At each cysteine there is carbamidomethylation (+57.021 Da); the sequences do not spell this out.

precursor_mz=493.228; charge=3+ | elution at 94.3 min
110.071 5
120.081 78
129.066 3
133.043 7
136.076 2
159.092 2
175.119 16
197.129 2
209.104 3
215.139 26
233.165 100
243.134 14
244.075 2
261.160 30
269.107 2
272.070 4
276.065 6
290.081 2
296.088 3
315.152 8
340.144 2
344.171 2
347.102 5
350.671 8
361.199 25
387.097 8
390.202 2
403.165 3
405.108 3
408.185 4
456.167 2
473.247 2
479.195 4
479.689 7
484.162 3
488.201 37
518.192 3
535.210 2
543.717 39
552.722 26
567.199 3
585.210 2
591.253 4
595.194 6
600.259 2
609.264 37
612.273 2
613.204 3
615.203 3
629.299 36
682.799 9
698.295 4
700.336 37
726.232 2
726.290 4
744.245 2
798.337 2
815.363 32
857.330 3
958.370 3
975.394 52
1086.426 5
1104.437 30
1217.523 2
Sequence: LFLECDAHMWR
Confidence: near certain, 99%
Lower-ranked matches: -
Mods: only the fixed ones; Elemental formula: C66H96N18O17S2; Theoretical neutral mass: 1476.6642 Da; Share of listed intensity explained: 93%; Bond coverage: 9 of 10; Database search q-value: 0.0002; Protein match: Xylosyltransferase 1 (XYLT1, Q86Y38); Position in protein: 467-477; Protein's organism: Homo sapiens; Neutral mass: 1476.662 Da; Residues whose order the peaks leave open: H8-M9
Interpreted peaks: H immonium at 110.071, F immonium at 120.081, C(cam) immonium at 133.043, W immonium at 159.092, y1 at 175.119, internal AH at 209.104, internal LE-CO at 215.139, a2 at 233.165, internal LE at 243.134, b2 at 261.160, internal HM at 269.107, internal EC-H2O at 272.070, internal CD at 276.065, internal EC at 290.081, y4++ at 315.152, internal AHM at 340.144, y2-NH3 at 344.171, internal CDA at 347.102, y5++ at 350.671, y2 at 361.199, internal ECD-H2O at 387.097, internal FLE at 390.202, internal LEC at 403.165, internal ECD at 405.108, y6++ at 408.185, y7-H2O++ at 479.195, y7-NH3++ at 479.689, internal CDAH at 484.162, y7++ at 488.201, internal LECD at 518.192, y8-H2O++ at 543.717, y8++ at 552.722, y9-H2O++ at 600.259, y9++ at 609.264, y4-NH3 at 612.273, y4 at 629.299, y10++ at 682.799, y5 at 700.336, y6-NH3 at 798.337, y6 at 815.363, y7-NH3 at 958.370, y7 at 975.394, y8-H2O at 1086.426, y8 at 1104.437, y9 at 1217.523

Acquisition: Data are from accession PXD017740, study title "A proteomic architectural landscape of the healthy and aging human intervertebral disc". Sample: Homo sapiens. Experimental condition: material: intervertebral disc; extract: 4M guanidine hydrochloride extract, tryptic peptides; fraction: high pH reversed-phase fraction 2. The digesting enzyme was trypsin. Instrument: Orbitrap Fusion Lumos, HCD.